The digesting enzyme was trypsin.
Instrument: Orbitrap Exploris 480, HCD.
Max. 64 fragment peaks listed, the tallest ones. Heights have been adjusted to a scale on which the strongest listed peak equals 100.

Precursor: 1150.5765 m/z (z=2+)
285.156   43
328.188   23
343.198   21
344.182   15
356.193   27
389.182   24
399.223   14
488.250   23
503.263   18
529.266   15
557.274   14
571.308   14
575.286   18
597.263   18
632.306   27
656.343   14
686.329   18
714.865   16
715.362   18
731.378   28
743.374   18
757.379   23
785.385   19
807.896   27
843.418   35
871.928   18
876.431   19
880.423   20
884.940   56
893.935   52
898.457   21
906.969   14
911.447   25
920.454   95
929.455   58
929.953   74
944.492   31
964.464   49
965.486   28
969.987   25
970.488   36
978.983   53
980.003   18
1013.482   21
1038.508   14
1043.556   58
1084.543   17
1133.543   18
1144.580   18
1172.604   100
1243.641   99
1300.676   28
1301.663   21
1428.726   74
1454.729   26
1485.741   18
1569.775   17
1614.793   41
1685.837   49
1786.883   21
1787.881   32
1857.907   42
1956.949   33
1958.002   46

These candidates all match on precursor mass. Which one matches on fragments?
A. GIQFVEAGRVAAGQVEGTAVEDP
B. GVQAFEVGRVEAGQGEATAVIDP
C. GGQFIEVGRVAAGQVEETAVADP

B
Looking at matched b and y ions, we get 0 for A, 27 for B and 7 for C.

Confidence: 0.99
Fragment assignments: y3 = 344.182 | y16 = 1569.775 | y16 2+ = 785.385 | b3 = 285.156 | b4 = 356.193 | b5 = 503.263 | b6 = 632.306 | b7 = 731.378 | b9 = 944.492 | b10 = 1043.556 | b11 = 1172.604 | b12 = 1243.641 | b13 = 1300.676 | b14 = 1428.726 | b14 2+ = 714.865 | b15 = 1485.741 | b15 2+ = 743.374 | b16 = 1614.793 | b16 2+ = 807.896 | b17 = 1685.837 | b17 2+ = 843.418 | b18 = 1786.883 | b18 2+ = 893.935 | b19 = 1857.907 | b19 2+ = 929.455 | b20 = 1956.949 | b20 2+ = 978.983 | y19-NH3 2+ = 964.464 | b18-H2O 2+ = 884.940 | b19-H2O 2+ = 920.454 | b20-H2O 2+ = 969.987 | b20-NH3 2+ = 970.488 | b22-NH3 2+ = 1084.543 | int(VID) = 328.188 | int(ATAV) = 343.198 | int(AVID) = 399.223 | b14 2+ isotope = 715.362 | b19 2+ isotope = 929.953 | b18 isotope = 1787.881